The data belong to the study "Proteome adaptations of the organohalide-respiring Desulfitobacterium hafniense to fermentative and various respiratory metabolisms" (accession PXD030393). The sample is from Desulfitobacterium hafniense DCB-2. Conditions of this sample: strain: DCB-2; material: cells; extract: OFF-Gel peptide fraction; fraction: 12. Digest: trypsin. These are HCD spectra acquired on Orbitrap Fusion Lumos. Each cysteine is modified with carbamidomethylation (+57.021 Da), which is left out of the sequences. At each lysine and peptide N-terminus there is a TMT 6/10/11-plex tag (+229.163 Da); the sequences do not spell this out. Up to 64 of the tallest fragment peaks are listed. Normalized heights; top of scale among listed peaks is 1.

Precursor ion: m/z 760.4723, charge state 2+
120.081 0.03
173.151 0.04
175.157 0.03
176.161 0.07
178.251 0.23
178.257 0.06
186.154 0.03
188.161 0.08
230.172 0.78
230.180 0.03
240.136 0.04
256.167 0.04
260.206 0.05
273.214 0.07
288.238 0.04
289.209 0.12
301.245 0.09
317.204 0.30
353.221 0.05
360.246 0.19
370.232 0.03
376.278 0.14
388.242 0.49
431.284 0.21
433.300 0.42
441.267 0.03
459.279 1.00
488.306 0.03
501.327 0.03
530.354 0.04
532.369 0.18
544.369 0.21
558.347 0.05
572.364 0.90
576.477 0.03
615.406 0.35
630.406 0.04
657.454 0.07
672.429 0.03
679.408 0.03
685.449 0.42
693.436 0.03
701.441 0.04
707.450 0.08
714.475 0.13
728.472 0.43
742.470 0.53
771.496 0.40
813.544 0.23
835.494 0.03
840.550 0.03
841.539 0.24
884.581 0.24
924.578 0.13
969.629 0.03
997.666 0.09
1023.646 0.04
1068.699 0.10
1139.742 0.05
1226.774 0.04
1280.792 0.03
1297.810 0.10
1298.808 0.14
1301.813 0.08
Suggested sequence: SAALLGVM(+15.99)VGK
Confidence in the match: very high, 99%
Molecular formula: C62[13C]8H124N14[15N]2O18S; Calculated mass: 1518.9209 Da; Explained intensity: 83%; Bonds covered: 10 of 10; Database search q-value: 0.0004
Annotated peaks: [(376.278, "y1"), (433.300, "y2"), (532.369, "y3"), (679.408, "y4"), (835.494, "y6"), (317.204, "b1"), (388.242, "b2"), (459.279, "b3"), (572.364, "b4"), (685.449, "b5"), (742.470, "b6"), (841.539, "b7"), (615.406, "y4-CH4SO"), (771.496, "y6-CH4SO"), (884.581, "y7-CH4SO"), (997.666, "y8-CH4SO"), (1068.699, "y9-CH4SO"), (558.347, "y9-NH3²⁺"), (1139.742, "y10-CH4SO"), (370.232, "b2-H2O"), (441.267, "b3-H2O"), (924.578, "b8-CH4SO"), (1023.646, "b9-CH4SO"), (289.209, "a1"), (360.246, "a2"), (431.284, "a3"), (544.369, "a4"), (657.454, "a5"), (714.475, "a6"), (813.544, "a7"), (728.472, "precursor-CH4SO²⁺"), (256.167, "internal AAL"), (230.172, "cleaved tag")]